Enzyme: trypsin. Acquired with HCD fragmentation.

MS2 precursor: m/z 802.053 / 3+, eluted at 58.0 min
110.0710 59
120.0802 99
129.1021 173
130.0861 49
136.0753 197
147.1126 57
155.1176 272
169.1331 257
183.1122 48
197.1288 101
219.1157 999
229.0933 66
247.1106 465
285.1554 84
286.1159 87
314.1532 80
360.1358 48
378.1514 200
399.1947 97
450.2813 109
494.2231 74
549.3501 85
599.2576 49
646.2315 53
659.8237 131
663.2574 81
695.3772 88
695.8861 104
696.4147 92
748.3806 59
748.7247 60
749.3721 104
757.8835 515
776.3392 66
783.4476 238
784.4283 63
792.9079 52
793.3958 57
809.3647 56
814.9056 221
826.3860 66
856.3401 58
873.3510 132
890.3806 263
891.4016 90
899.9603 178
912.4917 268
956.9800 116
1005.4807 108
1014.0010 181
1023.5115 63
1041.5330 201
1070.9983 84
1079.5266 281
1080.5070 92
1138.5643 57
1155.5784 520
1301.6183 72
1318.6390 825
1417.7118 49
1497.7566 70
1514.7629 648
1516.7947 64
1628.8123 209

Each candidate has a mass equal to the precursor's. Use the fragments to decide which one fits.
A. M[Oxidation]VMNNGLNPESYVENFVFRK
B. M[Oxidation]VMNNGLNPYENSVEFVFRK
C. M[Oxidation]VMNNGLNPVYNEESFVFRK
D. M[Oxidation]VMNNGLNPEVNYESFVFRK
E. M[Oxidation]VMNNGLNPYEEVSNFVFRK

C
b and y ions with a match: 18 for A, 18 for B, 24 for C, 20 for D and 18 for E.

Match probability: 0.99
Ion assignments: a2 at 219.12, y10 at 1318.64, y12 at 1514.76, y9 at 1155.58, y12²⁺ at 757.88, b2 at 247.11, y18²⁺ at 1079.53, y7 at 912.49, b8 at 890.38, internal PV-CO at 169.13, y6 at 783.45, y13²⁺ at 814.91, y13 at 1628.81, y8 at 1041.53, b3 at 378.15, imm(Y) at 136.08, y17²⁺ at 1014.00, y15²⁺ at 899.96, y1-H2O at 129.10, b8-NH3 at 873.35, y10²⁺ at 659.82, y16²⁺ at 956.98, y3 at 450.28, y17-NH3²⁺ at 1005.48, y12-NH3²⁺ at 749.37, internal PV at 197.13, imm(F) at 120.08, internal NNGL at 399.19, y5 at 696.41, internal NNG at 286.12, y4 at 549.35, y18-NH3²⁺ at 1071.00, internal NGL at 285.16, b6 at 663.26, b3-CH4SO at 314.15, y10-NH3 at 1301.62, b8-CH4SO at 826.39, b7 at 776.34, internal NN at 229.09, y1 at 147.11, b6-NH3 at 646.23, b6-CH4SO at 599.26, y11 at 1417.71, y1-NH3 at 130.09, b2-CH4SO at 183.11, internal MNN at 360.14